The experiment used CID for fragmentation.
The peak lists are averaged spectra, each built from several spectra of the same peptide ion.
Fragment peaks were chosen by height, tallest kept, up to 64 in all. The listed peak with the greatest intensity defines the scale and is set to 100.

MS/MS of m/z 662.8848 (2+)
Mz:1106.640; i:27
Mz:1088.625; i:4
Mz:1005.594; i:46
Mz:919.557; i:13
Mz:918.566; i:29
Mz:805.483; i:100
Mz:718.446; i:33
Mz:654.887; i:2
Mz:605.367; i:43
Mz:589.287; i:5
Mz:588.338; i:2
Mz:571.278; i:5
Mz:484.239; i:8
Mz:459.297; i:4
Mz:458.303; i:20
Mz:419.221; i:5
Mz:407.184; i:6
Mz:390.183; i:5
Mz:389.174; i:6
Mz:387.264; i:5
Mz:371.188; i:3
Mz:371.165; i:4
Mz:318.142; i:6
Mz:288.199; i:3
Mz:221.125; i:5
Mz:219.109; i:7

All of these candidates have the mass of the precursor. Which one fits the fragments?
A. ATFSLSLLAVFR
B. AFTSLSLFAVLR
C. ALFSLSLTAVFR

B, namely AFTSLSLFAVLR. b and y ions matched in the spectrum: 6 for A, 11 for B and 1 for C.

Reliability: firm
Peak assignments: {"288.20": "y2", "387.26": "y3", "458.30": "y4", "605.37": "y5", "718.45": "y6", "805.48": "y7", "918.57": "y8", "1005.59": "y9", "1106.64": "y10", "219.11": "b2", "407.18": "b4", "588.34": "y5-NH3", "1088.63": "y10-H2O", "389.17": "b4-H2O", "589.29": "b6-H2O", "419.22": "internal SLFA", "919.56": "y8 M+1"}